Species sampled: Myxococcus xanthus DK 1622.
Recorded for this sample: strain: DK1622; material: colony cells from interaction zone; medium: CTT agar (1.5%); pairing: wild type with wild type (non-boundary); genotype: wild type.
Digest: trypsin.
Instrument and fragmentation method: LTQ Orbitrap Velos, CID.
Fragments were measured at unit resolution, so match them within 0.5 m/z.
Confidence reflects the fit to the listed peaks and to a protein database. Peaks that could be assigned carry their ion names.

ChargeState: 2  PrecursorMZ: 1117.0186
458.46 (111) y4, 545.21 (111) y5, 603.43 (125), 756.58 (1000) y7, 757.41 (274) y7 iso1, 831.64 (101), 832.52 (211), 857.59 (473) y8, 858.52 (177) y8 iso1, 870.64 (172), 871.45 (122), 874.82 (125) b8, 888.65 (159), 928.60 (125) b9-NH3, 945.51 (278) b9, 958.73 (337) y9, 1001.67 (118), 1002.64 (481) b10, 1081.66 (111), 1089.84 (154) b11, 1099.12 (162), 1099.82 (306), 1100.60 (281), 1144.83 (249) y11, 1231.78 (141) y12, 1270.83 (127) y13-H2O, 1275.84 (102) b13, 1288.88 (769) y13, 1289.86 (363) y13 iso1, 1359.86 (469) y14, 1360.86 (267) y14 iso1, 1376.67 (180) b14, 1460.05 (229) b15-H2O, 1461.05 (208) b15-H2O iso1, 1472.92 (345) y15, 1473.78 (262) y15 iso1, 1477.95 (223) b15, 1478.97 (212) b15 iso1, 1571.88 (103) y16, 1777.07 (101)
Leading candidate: VFADDNVLAGSGETTPNSPDAR [99%]
Matched intensity: 80%
Bonds covered: 11 of 21
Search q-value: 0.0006
Protein match: DUF1302 domain-containing protein (MXAN_2659, Q1D8Z5)
Organism: Myxococcus xanthus
Residues the ladder does not order: V1-N6, G12-E13, P16-N17, P19-R22